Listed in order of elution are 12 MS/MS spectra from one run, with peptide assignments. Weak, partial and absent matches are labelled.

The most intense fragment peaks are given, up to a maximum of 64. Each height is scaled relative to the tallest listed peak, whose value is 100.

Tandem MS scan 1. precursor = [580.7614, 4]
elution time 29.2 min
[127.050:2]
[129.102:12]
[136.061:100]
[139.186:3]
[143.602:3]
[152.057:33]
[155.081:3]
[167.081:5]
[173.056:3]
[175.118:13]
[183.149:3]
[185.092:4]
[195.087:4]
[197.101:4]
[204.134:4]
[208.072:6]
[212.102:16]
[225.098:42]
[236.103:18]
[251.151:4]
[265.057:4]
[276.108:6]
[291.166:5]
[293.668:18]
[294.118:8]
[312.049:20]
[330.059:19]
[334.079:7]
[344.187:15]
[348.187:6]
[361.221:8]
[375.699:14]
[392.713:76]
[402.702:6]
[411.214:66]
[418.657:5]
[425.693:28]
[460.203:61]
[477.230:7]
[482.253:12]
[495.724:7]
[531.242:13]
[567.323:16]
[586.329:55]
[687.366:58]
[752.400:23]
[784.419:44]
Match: SHS[Phospho]FSTHSGDKPSTPPIEGSGK
Certainty: very low
Not ruled out: SHSFSTHSGDKPST[Phospho]PPIEGSGK (very low); SHSFSTHS[Phospho]GDKPSTPPIEGSGK (very low); SHSFS[Phospho]THSGDKPSTPPIEGSGK (very low)
The site of the modification is ambiguous.
Assigned peaks for the first candidate:
y1-H2O: 129.102
a2: 197.101
y2: 204.134
b2: 225.098
y3: 291.166
b3-H3PO4: 294.118
y7(2+): 344.187
y4: 348.187
y8(2+): 392.713
y5-NH3: 460.203
y5: 477.230
y7: 687.366
y8: 784.419

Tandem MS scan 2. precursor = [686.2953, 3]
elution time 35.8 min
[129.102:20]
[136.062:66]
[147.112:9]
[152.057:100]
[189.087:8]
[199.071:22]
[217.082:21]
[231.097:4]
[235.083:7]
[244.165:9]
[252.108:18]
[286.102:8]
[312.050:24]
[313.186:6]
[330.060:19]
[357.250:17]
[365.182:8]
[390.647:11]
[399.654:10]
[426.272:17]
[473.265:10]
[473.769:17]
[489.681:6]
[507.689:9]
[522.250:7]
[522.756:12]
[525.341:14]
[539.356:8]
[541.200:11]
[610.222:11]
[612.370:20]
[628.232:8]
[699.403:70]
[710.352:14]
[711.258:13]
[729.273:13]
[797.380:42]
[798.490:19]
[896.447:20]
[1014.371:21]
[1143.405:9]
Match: NHSDSSTSESEVSSVS[Phospho]PLK
Certainty: high
Not ruled out: none in contention
Theoretical neutral mass: 2055.8634 Da
Assigned peaks:
y1-H2O: 129.102
y1: 147.112
ST internal: 189.087
SE-H2O internal: 199.071
SE internal: 217.082
b2-NH3: 235.083
b2: 252.108
y3: 357.250
b8-H2O(2+): 399.654
y4-H3PO4: 426.272
b10-H2O(2+): 507.689
y5-H3PO4: 525.341
b5: 541.200
b6-H2O: 610.222
y6-H3PO4: 612.370
b6: 628.232
y7-H3PO4: 699.403
y6: 710.352
b7: 729.273
y7: 797.380
y8: 896.447
b10-H2O: 1014.371

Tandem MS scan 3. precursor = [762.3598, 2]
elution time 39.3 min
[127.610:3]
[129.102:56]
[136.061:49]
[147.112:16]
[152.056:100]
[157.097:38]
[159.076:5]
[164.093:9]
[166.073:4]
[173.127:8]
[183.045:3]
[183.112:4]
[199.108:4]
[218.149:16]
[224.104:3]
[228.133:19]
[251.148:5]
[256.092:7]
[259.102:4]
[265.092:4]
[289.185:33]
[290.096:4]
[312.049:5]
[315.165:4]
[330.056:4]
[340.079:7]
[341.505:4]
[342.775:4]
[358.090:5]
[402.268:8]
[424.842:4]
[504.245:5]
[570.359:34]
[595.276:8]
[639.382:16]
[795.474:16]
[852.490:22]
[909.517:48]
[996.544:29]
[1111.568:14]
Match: GVASDSGGGVS[Phospho]PALAAK
Certainty: high
Not ruled out: none in contention
Theoretical neutral mass: 1522.7029 Da
Assigned peaks:
a2: 129.102
y1: 147.112
b2: 157.097
AS internal: 159.076
y2: 218.149
b3: 228.133
SGGG internal: 259.102
y3: 289.185
SDS internal: 290.096
b4: 315.165
y4: 402.268
y11(2+): 504.245
y6: 570.359
y7-H3PO4: 639.382
y9-H3PO4: 795.474
y10-H3PO4: 852.490
y11-H3PO4: 909.517
y12-H3PO4: 996.544
y13-H3PO4: 1111.568

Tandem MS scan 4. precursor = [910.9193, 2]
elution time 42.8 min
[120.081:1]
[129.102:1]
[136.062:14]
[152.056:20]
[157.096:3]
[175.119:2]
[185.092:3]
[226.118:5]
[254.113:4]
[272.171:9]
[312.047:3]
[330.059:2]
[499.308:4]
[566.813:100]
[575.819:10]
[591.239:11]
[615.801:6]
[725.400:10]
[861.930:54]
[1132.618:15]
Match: SPSFGDPQLS[Phospho]PEARPR
Certainty: fairly high
Not ruled out: none in contention
Theoretical neutral mass: 1819.8254 Da
Assigned peaks:
imm. F: 120.081
a2: 157.096
y1: 175.119
b2: 185.092
PQ internal: 226.118
b3-H2O: 254.113
y2: 272.171
y4: 499.308
y10-H3PO4(2+): 566.813
b6: 591.239
y10(2+): 615.801
y6: 725.400
p-H3PO4(2+): 861.930
y10-H3PO4: 1132.618

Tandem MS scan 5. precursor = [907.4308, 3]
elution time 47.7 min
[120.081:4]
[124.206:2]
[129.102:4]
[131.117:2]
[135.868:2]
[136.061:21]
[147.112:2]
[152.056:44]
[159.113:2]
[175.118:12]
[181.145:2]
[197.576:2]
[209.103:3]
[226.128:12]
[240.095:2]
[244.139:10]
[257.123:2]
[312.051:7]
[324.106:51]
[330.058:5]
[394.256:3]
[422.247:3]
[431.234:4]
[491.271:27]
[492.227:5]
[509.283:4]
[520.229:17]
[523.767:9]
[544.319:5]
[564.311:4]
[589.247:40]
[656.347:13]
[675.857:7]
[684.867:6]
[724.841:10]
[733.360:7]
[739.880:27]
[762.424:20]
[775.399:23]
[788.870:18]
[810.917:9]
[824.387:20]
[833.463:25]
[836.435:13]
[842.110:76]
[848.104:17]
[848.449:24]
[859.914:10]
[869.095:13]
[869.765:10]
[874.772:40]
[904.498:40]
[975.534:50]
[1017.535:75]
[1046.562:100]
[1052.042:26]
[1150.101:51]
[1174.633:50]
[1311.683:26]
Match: RS[Phospho]PVS[Phospho]PQLQQQHQAAAAAFLQQR
Certainty: high
Not ruled out: none in contention
Theoretical neutral mass: 2719.2745 Da
Assigned peaks:
imm. F: 120.081
y1: 175.118
b2-H3PO4: 226.128
QQ internal: 257.123
b2: 324.106
b4-H3PO4: 422.247
y3: 431.234
b4: 520.229
y4: 544.319
b5-H3PO4: 589.247
y12(2+): 656.347
b12-H3PO4(2+): 724.841
y6: 762.424
b13-H3PO4(2+): 788.870
b14-H3PO4(2+): 824.387
y7: 833.463
b15-H3PO4(2+): 859.914
p-H3PO4(3+): 874.772
y8: 904.498
y9: 975.534
y18(2+): 1017.535
y10: 1046.562
y19-H3PO4(2+): 1052.042
y21-H3PO4(2+): 1150.101
y11: 1174.633
y12: 1311.683

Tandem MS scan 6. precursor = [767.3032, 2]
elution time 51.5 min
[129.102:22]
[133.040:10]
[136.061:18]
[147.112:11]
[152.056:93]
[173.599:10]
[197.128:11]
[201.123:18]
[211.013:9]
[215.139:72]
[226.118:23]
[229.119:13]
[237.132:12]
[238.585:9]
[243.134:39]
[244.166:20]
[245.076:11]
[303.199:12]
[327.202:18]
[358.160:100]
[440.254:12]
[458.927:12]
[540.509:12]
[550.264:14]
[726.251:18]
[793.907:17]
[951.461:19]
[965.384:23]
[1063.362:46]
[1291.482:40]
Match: LEDLDTC[Carbamidomethyl]MMT[Phospho]PK
Certainty: fairly high
Not ruled out: none in contention
Theoretical neutral mass: 1532.5962 Da
Assigned peaks:
y1-H2O: 129.102
y1: 147.112
DL-CO internal: 201.123
a2: 215.139
DL internal: 229.119
b2: 243.134
y2: 244.166
ED internal: 245.076
y3-H3PO4: 327.202
b3: 358.160
y8-H3PO4: 965.384
y8: 1063.362
y10: 1291.482

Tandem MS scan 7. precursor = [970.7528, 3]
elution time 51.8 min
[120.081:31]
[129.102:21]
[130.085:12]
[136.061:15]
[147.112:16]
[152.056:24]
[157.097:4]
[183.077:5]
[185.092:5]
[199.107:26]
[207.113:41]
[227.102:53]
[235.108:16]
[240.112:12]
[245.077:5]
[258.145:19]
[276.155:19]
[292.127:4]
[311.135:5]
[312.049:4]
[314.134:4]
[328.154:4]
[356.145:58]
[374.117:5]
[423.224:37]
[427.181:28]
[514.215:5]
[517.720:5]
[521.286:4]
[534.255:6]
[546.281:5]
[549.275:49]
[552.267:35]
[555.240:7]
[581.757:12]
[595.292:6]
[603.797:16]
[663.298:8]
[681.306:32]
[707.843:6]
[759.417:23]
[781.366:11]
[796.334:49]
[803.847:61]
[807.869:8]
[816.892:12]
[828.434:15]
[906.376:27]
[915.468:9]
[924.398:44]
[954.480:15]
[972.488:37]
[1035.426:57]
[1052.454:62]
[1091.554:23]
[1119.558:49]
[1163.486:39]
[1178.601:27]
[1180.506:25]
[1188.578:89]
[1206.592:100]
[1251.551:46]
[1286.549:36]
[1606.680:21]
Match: SFGTRPLS[Phospho]SGFSPEEAQQQDEEFEK
Certainty: medium
Not ruled out: SFGTRPLSS[Phospho]GFSPEEAQQQDEEFEK (very low)
The site of the modification is ambiguous.
Assigned peaks for the first candidate:
imm. F: 120.081
y1-H2O: 129.102
y1-NH3: 130.085
y1: 147.112
SP-CO internal: 157.097
SP internal: 185.092
PE-CO internal: 199.107
a2: 207.113
PE internal: 227.102
b2: 235.108
DE internal: 245.077
y2-H2O: 258.145
y2: 276.155
b3: 292.127
SPE internal: 314.134
PEE internal: 356.145
DEE internal: 374.117
y3: 423.224
PEEA internal: 427.181
y8-H2O(2+): 517.720
a5: 521.286
y4-H2O: 534.255
b5: 549.275
y4: 552.267
PEEAQ internal: 555.240
y9-H2O(2+): 581.757
b12-H3PO4(2+): 603.797
y5-H2O: 663.298
y5: 681.306
b7: 759.417
b15-H3PO4(2+): 781.366
y6: 796.334
y13(2+): 803.847
b16-H3PO4(2+): 816.892
b8-H3PO4: 828.434
y7-H2O: 906.376
b9-H3PO4: 915.468
y7: 924.398
b10-H3PO4: 972.488
y8-NH3: 1035.426
y8: 1052.454
b11-H3PO4: 1119.558
y9-NH3: 1163.486
y9: 1180.506
b12-H3PO4: 1206.592
y10: 1251.551
b12-H2O: 1286.549
y13: 1606.680

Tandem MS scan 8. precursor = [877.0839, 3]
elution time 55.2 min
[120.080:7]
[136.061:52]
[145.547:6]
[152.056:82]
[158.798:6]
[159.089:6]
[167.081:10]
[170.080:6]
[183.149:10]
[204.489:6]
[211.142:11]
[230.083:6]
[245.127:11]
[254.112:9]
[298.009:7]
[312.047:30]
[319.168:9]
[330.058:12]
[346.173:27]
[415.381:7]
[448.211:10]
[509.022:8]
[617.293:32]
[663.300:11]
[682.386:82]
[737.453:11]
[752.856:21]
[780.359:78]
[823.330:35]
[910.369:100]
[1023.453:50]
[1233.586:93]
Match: KGVSAS[Phospho]AVPFTPSSPLLSC[Carbamidomethyl]SQEGSR
Certainty: low
Not ruled out: KGVS[Phospho]ASAVPFTPSSPLLSC[Carbamidomethyl]SQEGSR (low)
The site of the modification is ambiguous.
Assigned peaks for the first candidate:
imm. F: 120.080
PL-CO internal: 183.149
PL internal: 211.142
y2-NH3: 245.127
y3: 319.168
PFT internal: 346.173
y4: 448.211
y11(2+): 617.293
y6: 663.300
b8-H3PO4: 682.386
y14(2+): 752.856
b8: 780.359
y7: 823.330
y8: 910.369
y9: 1023.453
y11: 1233.586

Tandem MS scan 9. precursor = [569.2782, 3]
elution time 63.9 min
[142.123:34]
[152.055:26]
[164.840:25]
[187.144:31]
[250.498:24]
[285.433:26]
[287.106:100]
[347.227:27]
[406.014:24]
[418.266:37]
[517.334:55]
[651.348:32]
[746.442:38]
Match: LTGS[Phospho]QLS[Phospho]ITQVASIK
Certainty: very low
Not ruled out: LT[Phospho]GS[Phospho]QLSITQVASIK (very low); LT[Phospho]GSQLS[Phospho]ITQVASIK (very low)
The site of the modification is ambiguous.
Assigned peaks for the first candidate:
a2: 187.144
y3: 347.227
y4: 418.266
y5: 517.334
y7: 746.442

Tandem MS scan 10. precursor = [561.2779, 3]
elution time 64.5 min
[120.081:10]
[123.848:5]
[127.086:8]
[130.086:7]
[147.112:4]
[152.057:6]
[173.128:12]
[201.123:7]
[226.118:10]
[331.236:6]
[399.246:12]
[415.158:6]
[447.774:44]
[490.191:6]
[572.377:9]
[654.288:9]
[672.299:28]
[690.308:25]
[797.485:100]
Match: SLS[Phospho]DFTGPPQLQALK
Certainty: low
Not ruled out: SLSDFT[Phospho]GPPQLQALK (very low); S[Phospho]LSDFTGPPQLQALK (very low)
The site of the modification is ambiguous.
Assigned peaks for the first candidate:
imm. F: 120.081
y1-NH3: 130.086
y1: 147.112
a2: 173.128
b2: 201.123
PQ internal: 226.118
y3: 331.236
y7(2+): 399.246
y8(2+): 447.774
y5: 572.377
b7-H3PO4: 690.308
y7: 797.485

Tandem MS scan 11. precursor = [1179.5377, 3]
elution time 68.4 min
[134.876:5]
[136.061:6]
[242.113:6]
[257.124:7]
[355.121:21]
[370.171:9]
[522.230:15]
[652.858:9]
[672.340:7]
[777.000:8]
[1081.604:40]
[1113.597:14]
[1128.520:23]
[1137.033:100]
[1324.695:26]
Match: [Acetyl]-AQQTS[Phospho]PDTLTVPEVDNPHC[Carbamidomethyl]PNPWLNEDLVK
Certainty: low
Not ruled out: [Acetyl]-AQQTSPDTLT[Phospho]VPEVDNPHC[Carbamidomethyl]PNPWLNEDLVK (very low); [Acetyl]-AQQTSPDT[Phospho]LTVPEVDNPHC[Carbamidomethyl]PNPWLNEDLVK (very low); [Acetyl]-AQQT[Phospho]SPDTLTVPEVDNPHC[Carbamidomethyl]PNPWLNEDLVK (very low)
The site of the modification is ambiguous.
Assigned peaks for the first candidate:
b2: 242.113
QQ internal: 257.124
b3: 370.171
y9: 1113.597
y19-NH3(2+): 1128.520
y19(2+): 1137.033
y11: 1324.695

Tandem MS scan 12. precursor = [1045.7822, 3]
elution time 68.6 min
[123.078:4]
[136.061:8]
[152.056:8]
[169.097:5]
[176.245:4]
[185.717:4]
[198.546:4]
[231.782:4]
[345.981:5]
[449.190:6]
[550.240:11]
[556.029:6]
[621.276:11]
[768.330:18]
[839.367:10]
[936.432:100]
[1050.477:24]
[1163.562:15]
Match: VPSS[Phospho]PSAWLNSEANYC[Carbamidomethyl]ELNPAFATGC[Carbamidomethyl]GR
Certainty: low
Not ruled out: VPSSPS[Phospho]AWLNSEANYC[Carbamidomethyl]ELNPAFATGC[Carbamidomethyl]GR (very low); VPS[Phospho]SPSAWLNSEANYC[Carbamidomethyl]ELNPAFATGC[Carbamidomethyl]GR (very low); VPSSPSAWLNS[Phospho]EANYC[Carbamidomethyl]ELNPAFATGC[Carbamidomethyl]GR (very low)
The site of the modification is ambiguous.
Assigned peaks for the first candidate:
PA internal: 169.097
y4: 449.190
y5: 550.240
y6: 621.276
y9: 936.432
y10: 1050.477
y11: 1163.562

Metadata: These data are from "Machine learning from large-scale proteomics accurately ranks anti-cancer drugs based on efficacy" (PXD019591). This one is from Homo sapiens. Proteomic and phosphoproteomic profiling of a panel of AML, esophageal and hepatocellular carcinoma cell lines, each grown in three independent cultures, to train a machine learning model that ranks anti-cancer drugs by efficacy. Runs are basal profiles without drug treatment. Experimental condition: material: cancer cell line. Cleaved with trypsin. The experiment used Q Exactive Plus as its mass spectrometer.